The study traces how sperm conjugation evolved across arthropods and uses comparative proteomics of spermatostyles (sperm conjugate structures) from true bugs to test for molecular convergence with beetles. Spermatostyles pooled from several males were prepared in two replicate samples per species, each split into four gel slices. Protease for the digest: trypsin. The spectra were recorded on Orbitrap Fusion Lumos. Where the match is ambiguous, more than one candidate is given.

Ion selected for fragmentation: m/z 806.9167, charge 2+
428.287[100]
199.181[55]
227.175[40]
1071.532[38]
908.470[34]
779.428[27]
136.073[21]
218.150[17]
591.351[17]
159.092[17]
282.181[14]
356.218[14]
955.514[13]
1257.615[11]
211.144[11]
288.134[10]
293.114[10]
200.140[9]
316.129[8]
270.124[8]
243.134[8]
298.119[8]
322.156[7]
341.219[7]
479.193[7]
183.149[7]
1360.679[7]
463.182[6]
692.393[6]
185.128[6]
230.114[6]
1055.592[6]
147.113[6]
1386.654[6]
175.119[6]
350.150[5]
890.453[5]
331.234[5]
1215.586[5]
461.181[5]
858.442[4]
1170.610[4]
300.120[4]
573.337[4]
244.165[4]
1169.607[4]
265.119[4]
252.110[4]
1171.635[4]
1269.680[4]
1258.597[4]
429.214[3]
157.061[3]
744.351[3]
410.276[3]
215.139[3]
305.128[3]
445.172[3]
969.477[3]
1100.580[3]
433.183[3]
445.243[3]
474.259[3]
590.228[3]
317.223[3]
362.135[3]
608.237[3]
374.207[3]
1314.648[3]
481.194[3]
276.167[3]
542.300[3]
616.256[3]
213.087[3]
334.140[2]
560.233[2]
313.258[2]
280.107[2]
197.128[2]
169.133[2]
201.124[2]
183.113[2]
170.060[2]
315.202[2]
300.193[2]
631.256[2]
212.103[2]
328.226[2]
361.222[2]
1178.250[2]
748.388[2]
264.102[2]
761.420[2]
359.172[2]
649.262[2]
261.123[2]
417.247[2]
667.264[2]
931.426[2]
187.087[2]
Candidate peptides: {"LLEWYESTYPLAK": "confident, 99%"}
Modifications: none; Chemical formula: C78H113N15O22; Theoretical neutral mass: 1611.8185 Da; Observed mass: 1611.819 Da; Order not fixed by the main ion series: none
What each peak is: y1+ at 147.113; y2+ at 218.150; y3+ at 331.234; y4+ at 428.287; y5+ at 591.351; y6+ at 692.393; y7+ at 779.428; y8+ at 908.470; y9+ at 1071.532; y10+ at 1257.615; y11+ at 1386.654; b2+ at 227.175; b3+ at 356.218; b4+ at 542.300; y2-H2O+ at 200.140; y2-NH3+ at 201.124; y4-H2O+ at 410.276; y7-H2O+ at 761.420; a2+ at 199.181; a3+ at 328.226; internal PL-CO at 183.149; internal LA at 185.128; internal PL at 211.144; internal LE-CO at 215.139; internal LE at 243.134; internal YP at 261.123; internal TY at 265.119; internal PLA at 282.181; internal EW-CO at 288.134; internal YE at 293.114; internal EW-H2O at 298.119; internal EW at 316.129; internal WY-CO at 322.156; internal WY at 350.150; internal YPL at 374.207; internal LEW at 429.214; internal YPLA at 445.243; internal EWY-H2O at 461.181; internal EWY at 479.193; internal YEST at 481.194; internal EWYE at 608.237; imm. Y at 136.073; imm. W at 159.092